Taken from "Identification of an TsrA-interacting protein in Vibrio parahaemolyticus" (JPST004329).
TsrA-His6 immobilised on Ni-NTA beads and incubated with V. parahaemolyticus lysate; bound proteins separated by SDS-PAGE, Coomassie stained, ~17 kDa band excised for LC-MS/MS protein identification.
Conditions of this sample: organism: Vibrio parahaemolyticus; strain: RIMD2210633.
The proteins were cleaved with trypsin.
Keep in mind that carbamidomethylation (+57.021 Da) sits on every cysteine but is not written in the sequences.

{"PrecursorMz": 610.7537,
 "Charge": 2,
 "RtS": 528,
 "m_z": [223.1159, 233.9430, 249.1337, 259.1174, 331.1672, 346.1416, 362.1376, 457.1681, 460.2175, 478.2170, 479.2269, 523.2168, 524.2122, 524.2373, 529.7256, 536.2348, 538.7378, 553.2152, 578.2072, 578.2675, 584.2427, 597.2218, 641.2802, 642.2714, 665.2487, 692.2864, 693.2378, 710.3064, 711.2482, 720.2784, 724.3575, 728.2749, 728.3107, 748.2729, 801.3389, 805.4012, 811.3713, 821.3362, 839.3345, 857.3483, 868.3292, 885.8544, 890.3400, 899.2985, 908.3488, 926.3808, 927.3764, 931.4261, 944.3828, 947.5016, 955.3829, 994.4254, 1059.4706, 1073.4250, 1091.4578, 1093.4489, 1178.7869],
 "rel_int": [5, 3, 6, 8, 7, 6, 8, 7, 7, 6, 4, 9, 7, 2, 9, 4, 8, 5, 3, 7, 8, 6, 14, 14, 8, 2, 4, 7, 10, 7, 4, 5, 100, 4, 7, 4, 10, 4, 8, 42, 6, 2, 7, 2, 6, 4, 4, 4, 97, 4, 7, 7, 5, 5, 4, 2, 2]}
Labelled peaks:
478.2170  y4+
641.2802  y5+
728.3107  y6+
857.3483  y7+
944.3828  y8+
1091.4578  y9+
331.1672  y3-H2O+
710.3064  y6-H2O+
839.3345  y7-H2O+
926.3808  y8-H2O+
346.1416  b3-H2O+
927.3764  y8-H2O+ iso1
Plausible peptides:
1) EFSESYEDSK 99%
PTMs: none
Chemical formula: C52H73N11O23
Calculated mass: 1219.4881 Da
Mass error: +3.9 ppm
Intensity explained: 54%
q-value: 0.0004
Neutral mass: 1219.493 Da
Residues whose order the peaks leave open: E7-K10